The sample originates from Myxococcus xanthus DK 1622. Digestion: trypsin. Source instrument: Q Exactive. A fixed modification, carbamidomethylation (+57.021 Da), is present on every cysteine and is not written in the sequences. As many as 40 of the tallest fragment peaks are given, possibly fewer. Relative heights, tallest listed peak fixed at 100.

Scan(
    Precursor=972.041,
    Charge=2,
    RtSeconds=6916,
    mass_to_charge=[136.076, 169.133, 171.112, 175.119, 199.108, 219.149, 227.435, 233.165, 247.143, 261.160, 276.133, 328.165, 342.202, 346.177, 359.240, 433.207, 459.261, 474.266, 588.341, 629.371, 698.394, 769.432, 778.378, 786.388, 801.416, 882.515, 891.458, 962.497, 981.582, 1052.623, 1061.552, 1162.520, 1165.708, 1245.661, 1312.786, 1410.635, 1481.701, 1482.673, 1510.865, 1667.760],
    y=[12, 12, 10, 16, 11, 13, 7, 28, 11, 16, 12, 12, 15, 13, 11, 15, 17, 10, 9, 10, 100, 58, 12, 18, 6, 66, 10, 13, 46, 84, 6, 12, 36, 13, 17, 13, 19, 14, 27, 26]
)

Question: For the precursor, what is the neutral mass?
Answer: The calculation (m/z − 1.00728) × 2 returns 1942.067 Da.

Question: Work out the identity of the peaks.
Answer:
| m/z | ion |
|---|---|
| 171.112 | internal-LG |
| 175.119 | y1 |
| 199.108 | internal-PT |
| 233.165 | a2 |
| 261.160 | b2 |
| 328.165 | internal-PTF-H2O |
| 346.177 | internal-PTF |
| 433.207 | b4 |
| 459.261 | internal-PTFL |
| 698.394 | y7 |
| 769.432 | y8 |
| 778.378 | b7 |
| 882.515 | y9 |
| 891.458 | b8 |
| 962.497 | b9 |
| 981.582 | y10 |
| 1052.623 | y11 |
| 1165.708 | y12 |
| 1312.786 | y13 |
| 1510.865 | y15 |

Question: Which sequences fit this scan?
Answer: FLGDPTFLAVLAPGALQGR, probability 99%

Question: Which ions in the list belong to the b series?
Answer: b2, b4, b7, b8 and b9.

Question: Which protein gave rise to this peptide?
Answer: Flagellar motor switch protein FliM (MXAN_2445, Q1D9K8), residues 114 to 132.

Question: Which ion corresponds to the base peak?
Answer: Ion: y7. m/z: 698.394. Corresponds to the last 7 residues (PGALQGR), charge 1+.

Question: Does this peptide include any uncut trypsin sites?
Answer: No.